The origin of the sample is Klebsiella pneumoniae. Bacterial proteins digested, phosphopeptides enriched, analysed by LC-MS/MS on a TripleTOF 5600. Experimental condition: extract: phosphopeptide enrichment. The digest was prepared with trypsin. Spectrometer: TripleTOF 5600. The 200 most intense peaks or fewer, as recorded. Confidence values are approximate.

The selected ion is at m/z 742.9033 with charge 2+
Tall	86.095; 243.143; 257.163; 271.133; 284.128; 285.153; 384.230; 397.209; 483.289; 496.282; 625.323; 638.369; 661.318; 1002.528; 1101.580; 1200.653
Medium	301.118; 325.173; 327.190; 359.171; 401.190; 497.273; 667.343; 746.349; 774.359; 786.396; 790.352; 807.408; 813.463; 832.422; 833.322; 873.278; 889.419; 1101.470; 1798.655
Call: (+57.02)-NLVVLVEAVDNDK - medium, 70%
Measured neutral mass: 1483.792 Da
Peak identities: y6 = 661.318; y7 = 790.352; y8 = 889.419; y9 = 1002.528; y10 = 1101.580; y11 = 1200.653; b2 = 285.153; b3 = 384.230; b4 = 483.289; a2 = 257.163; immonium L/I = 86.095